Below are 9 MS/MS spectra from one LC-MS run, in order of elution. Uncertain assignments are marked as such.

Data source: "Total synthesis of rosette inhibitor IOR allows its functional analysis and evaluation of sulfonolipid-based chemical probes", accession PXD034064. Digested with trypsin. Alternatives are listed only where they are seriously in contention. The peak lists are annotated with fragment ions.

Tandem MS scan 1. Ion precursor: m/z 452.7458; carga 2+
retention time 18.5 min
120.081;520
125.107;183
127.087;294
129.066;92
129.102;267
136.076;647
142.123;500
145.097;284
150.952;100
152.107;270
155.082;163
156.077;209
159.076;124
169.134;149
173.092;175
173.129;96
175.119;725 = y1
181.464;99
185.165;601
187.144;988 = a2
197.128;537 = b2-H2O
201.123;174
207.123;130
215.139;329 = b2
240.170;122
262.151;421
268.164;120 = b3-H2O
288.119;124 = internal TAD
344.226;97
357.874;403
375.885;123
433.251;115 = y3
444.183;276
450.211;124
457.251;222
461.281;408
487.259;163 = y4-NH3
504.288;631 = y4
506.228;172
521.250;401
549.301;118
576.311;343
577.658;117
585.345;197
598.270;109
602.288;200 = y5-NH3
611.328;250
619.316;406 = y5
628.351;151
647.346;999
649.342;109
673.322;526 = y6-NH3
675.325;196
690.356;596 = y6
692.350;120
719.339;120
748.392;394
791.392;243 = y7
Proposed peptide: LTADASK[Carbamyl]R
Certainty: 0.90
Taxon: Salpingoeca rosetta; Neutral mass: 903.477 Da

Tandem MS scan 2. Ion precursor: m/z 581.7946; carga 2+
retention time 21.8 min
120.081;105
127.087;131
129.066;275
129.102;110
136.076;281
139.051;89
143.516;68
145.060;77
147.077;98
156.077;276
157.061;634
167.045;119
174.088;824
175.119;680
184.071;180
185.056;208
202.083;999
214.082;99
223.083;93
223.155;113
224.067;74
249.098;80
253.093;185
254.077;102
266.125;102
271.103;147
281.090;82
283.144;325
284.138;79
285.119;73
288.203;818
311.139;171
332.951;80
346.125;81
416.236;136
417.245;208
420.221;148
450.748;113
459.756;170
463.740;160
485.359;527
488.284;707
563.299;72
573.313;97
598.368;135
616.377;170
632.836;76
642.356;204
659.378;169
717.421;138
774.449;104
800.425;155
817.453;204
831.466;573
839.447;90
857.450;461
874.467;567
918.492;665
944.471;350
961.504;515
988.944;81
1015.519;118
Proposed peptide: unassigned
Neutral mass: 1161.575 Da

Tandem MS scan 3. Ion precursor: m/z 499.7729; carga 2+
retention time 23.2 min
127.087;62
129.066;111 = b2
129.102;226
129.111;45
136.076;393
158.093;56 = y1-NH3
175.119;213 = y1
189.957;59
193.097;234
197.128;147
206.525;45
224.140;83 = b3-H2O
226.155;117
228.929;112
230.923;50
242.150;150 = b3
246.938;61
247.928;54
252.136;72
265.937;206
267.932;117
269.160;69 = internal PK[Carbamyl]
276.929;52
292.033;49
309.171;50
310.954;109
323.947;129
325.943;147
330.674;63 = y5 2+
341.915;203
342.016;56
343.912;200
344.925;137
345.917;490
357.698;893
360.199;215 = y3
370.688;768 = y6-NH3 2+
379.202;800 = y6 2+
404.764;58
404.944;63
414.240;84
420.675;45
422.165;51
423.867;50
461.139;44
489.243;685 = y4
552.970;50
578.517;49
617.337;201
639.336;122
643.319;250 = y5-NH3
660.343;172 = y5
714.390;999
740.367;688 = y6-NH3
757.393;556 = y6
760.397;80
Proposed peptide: GALPK[Carbamyl]EQGR
Certainty: 0.90
Taxon: Salpingoeca rosetta; Neutral mass: 997.531 Da

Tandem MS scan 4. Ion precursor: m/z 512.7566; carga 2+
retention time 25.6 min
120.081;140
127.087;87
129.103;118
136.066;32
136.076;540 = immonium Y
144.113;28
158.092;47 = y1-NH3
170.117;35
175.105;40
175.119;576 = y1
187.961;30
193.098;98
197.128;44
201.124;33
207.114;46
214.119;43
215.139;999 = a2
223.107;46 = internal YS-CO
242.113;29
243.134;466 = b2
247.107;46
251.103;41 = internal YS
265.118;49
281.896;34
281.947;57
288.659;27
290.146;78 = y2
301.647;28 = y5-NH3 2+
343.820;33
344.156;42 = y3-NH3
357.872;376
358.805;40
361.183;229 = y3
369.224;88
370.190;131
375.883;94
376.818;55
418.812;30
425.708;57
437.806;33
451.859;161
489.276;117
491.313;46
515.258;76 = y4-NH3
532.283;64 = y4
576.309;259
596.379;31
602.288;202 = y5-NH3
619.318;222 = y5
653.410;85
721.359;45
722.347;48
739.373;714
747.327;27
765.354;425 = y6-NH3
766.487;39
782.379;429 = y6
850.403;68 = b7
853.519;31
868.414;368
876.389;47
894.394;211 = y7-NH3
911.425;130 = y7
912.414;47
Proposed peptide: IEYSK[Carbamyl]ADR
Certainty: 0.80
Neutral mass: 1023.499 Da

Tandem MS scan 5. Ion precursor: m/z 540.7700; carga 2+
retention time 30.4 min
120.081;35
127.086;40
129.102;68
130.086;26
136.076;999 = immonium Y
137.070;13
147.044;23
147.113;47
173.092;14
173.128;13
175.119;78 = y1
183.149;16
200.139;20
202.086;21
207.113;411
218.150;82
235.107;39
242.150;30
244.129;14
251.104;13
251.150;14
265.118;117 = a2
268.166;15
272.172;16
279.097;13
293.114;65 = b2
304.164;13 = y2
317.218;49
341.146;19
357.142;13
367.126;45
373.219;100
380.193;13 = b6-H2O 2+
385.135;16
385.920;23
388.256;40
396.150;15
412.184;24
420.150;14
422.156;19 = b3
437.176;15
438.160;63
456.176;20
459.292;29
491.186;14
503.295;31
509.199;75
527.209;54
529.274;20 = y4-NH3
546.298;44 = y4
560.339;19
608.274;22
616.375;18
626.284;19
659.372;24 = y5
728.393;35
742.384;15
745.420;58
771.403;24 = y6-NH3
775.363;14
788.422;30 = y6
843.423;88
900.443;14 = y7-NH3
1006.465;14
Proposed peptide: YEELAK[Carbamyl]ER
Certainty: 0.60
Neutral mass: 1079.525 Da

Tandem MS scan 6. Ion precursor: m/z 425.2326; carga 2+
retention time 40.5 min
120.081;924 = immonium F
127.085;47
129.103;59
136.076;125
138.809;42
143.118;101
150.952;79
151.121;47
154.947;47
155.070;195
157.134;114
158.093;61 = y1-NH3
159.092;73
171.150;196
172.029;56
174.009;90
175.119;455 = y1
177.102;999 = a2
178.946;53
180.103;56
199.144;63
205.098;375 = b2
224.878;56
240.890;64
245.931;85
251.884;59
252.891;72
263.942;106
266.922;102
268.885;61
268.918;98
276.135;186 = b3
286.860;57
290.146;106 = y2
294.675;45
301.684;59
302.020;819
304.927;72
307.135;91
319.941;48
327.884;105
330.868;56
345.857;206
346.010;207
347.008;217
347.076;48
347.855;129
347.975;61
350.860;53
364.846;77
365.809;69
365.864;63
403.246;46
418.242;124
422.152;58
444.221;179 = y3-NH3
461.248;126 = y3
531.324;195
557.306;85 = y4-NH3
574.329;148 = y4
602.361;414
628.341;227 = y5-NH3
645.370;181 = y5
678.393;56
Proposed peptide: GFALK[Carbamyl]DR
Certainty: 0.90
Taxon: Salpingoeca rosetta; Neutral mass: 848.451 Da

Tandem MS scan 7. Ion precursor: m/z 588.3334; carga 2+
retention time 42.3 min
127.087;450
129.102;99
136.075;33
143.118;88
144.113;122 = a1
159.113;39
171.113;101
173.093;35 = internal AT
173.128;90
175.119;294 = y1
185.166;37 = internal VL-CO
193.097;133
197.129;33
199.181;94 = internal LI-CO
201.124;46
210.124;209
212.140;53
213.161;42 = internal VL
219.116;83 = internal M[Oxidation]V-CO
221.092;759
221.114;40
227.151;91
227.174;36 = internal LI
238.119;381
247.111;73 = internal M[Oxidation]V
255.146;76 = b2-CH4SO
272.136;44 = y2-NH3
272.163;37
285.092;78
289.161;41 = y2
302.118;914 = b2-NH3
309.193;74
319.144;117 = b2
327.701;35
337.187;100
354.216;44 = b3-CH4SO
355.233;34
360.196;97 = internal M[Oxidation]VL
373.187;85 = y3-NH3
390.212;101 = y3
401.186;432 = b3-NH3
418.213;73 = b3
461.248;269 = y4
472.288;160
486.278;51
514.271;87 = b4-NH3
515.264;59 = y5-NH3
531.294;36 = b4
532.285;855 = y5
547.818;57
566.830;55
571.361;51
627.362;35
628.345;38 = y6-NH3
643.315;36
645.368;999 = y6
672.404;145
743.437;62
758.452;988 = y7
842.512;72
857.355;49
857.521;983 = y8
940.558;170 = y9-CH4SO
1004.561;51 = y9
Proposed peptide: K[Carbamyl]M[Oxidation]VLIAATNR
Certainty: 0.80
Close rivals: [Carbamyl]-KM[Oxidation]VLIAATNR (0.05)
The fragments leave the site open.
Taxon: Salpingoeca rosetta; Neutral mass: 1174.652 Da

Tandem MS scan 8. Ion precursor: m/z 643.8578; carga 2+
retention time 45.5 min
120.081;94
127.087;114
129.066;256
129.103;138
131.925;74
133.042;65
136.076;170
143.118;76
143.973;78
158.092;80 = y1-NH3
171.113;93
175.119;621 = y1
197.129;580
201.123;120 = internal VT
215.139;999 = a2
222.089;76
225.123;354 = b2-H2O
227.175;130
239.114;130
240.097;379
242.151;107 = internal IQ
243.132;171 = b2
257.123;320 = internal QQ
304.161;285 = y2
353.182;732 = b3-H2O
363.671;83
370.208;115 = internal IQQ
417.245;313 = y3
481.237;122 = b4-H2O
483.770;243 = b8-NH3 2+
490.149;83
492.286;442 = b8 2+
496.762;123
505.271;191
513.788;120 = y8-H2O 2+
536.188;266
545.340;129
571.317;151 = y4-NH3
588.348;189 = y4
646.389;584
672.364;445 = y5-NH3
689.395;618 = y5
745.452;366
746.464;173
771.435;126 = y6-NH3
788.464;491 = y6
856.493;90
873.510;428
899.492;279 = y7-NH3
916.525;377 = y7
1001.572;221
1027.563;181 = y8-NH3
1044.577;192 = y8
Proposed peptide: EIQQVTK[Carbamyl]LER
Certainty: 0.90
Taxon: Salpingoeca rosetta; Neutral mass: 1285.701 Da

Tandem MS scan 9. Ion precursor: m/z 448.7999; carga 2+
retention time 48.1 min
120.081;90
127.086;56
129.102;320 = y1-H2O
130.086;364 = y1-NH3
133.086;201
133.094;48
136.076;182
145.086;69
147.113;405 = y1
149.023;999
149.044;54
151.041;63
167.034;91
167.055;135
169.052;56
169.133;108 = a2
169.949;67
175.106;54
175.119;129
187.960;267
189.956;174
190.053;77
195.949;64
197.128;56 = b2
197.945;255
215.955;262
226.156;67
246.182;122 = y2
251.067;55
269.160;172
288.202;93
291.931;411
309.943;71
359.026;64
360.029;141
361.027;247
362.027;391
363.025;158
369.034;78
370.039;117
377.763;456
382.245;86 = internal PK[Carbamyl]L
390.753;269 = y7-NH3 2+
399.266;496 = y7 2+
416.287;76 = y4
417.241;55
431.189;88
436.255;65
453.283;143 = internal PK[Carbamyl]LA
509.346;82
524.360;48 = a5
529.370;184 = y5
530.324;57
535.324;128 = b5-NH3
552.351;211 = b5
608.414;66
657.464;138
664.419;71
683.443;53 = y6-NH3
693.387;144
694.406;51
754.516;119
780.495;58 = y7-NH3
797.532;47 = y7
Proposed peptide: VPK[Carbamyl]LAVVK
Certainty: 0.65
Close rivals: [Carbamyl]-VPKLAVVK (0.20)
The fragments leave the site open.
Taxon: Salpingoeca rosetta; Neutral mass: 895.585 Da